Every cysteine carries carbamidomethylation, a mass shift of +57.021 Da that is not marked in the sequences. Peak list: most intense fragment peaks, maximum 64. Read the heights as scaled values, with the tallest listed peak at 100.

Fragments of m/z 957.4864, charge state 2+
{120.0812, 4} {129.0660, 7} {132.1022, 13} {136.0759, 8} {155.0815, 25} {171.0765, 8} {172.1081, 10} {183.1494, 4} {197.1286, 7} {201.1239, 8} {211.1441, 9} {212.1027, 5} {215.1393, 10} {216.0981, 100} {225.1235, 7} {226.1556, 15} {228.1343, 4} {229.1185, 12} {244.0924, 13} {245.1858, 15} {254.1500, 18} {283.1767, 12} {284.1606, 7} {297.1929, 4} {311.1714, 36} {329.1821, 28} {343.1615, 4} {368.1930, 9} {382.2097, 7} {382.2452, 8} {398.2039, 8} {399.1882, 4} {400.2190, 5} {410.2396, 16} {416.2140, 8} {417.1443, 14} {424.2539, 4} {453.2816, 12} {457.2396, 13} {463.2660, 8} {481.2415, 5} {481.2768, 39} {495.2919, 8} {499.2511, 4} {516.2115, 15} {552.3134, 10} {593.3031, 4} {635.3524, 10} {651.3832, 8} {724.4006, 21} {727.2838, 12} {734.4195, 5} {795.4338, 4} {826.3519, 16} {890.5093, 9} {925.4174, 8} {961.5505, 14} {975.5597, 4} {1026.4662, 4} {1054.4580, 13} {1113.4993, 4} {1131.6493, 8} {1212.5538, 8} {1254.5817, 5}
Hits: {"TNLSTVSDCVHQVVELL": "80%"}
Interpreted peaks: y1+ = 132.1022 | b2+ = 216.0981 | y2+ = 245.1858 | b3-H2O+ = 311.1714 | b3+ = 329.1821 | b4-H2O+ = 398.2039 | b4-NH3+ = 399.1882 | b4+ = 416.2140 | b5-H2O+ = 499.2511

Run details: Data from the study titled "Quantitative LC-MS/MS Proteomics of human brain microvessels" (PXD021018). Taxon: Homo sapiens. Label-free quantitative proteomics of microvessels isolated from human brain samples to measure drug-metabolizing enzymes, transporters and other proteins for use in physiologically based pharmacokinetic models. The samples are individual donor brains. Sample details: material: brain microvessels; extract: tryptic peptides (FASP). Digestion: trypsin. Instrument = Q Exactive HF; fragmentation = HCD.